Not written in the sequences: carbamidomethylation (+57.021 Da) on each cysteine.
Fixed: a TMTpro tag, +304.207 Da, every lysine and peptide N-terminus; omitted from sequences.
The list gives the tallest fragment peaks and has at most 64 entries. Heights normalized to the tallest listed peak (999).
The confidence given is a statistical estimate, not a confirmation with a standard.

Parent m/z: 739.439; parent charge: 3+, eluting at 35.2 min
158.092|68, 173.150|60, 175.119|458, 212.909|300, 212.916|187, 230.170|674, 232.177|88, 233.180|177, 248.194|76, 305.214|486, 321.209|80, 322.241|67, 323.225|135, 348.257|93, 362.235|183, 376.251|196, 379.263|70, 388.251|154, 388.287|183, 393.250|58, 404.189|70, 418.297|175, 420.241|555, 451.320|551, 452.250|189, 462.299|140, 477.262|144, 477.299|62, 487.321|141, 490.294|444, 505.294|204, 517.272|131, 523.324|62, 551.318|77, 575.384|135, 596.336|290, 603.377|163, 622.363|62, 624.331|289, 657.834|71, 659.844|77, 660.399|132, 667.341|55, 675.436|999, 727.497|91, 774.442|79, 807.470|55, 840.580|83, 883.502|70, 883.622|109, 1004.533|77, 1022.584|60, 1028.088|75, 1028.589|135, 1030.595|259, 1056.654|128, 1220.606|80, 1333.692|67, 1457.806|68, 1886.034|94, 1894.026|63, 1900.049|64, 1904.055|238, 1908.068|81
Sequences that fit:
1) GQIGNTESELKK: near certain, 99%
Elemental formula: C78[13C]21H169N19[15N]6O30
Observed mass: 2215.295 Da
Stretches of unproven order: T6-E7, S8-E9
Assigned peaks:
158.092|68 = ?, 173.150|60 = ?, 175.119|458 = ?, 212.909|300 = ?, 212.916|187 = ?, 230.170|674 = ?, 232.177|88 = ?, 233.180|177 = ?, 248.194|76 = ?, 305.214|486 = cleaved tag, 321.209|80 = ?, 322.241|67 = ?, 323.225|135 = ?, 348.257|93 = ?, 362.235|183 = b1, 376.251|196 = ?, 379.263|70 = ?, 388.251|154 = ?, 388.287|183 = ?, 393.250|58 = ?, 404.189|70 = ?, 418.297|175 = ?, 420.241|555 = ?, 451.320|551 = y1, 452.250|189 = ?, 462.299|140 = a2, 477.262|144 = ?, 477.299|62 = ?, 487.321|141 = ?, 490.294|444 = b2, 505.294|204 = ?, 517.272|131 = ?, 523.324|62 = ?, 551.318|77 = ?, 575.384|135 = a3, 596.336|290 = ?, 603.377|163 = b3, 622.363|62 = ?, 624.331|289 = ?, 657.834|71 = ?, 659.844|77 = ?, 660.399|132 = b4, 667.341|55 = ?, 675.436|999 = internal-ELK, 727.497|91 = ?, 774.442|79 = b5, 807.470|55 = y9 2+, 840.580|83 = ?, 883.502|70 = b11 2+, 883.622|109 = y2, 1004.533|77 = b7, 1022.584|60 = ?, 1028.088|75 = ?, 1028.589|135 = ?, 1030.595|259 = ?, 1056.654|128 = ?, 1220.606|80 = b9, 1333.692|67 = b10, 1457.806|68 = ?, 1886.034|94 = ?, 1894.026|63 = ?, 1900.049|64 = ?, 1904.055|238 = ?, 1908.068|81 = ?

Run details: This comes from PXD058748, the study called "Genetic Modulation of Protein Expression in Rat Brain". Sample species: Rattus norvegicus. Sample conditions: material: whole brain. Peptides were produced with trypsin as the protease. Instrument: Orbitrap Fusion (fragmentation by HCD).